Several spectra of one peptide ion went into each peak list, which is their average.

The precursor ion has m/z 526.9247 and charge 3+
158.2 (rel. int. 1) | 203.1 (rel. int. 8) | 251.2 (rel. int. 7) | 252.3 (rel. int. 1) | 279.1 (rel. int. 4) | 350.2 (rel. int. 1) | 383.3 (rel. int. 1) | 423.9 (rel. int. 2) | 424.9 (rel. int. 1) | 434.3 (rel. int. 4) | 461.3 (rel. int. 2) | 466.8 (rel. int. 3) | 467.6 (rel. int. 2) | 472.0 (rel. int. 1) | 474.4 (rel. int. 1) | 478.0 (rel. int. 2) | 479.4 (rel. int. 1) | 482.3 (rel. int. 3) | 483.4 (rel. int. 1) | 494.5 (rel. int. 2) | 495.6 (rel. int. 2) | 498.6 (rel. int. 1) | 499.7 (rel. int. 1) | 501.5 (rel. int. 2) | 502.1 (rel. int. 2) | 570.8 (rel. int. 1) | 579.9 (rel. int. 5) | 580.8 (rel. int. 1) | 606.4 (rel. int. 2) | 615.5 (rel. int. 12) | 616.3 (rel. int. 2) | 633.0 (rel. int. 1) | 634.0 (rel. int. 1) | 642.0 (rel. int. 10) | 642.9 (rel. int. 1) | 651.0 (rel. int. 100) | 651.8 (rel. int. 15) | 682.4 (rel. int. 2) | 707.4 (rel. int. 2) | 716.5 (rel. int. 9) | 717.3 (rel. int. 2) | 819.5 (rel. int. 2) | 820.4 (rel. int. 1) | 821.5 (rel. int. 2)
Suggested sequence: FMAADSHHSIVHAR
Assignment confidence: 99%
Modifications: none | Chemical formula: C68H103N23O19S | Intensity explained: 69% | Bond coverage: 6 of 13 | From protein: Sodium/proline symporter (putP, P07117)
Identified fragments: 651.0 -> y12 2+; 615.5 -> y11 2+; 642.0 -> y12-H2O 2+; 716.5 -> y13 2+; 251.2 -> a2; 579.9 -> y10 2+; 279.1 -> b2; 434.3 -> y12 3+; 482.3 -> y4; 682.4 -> y6; 478.0 -> y13 3+

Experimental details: The origin of the sample is Escherichia coli. Fragmentation | CID. Expect fragment mass errors of up to 0.5 m/z.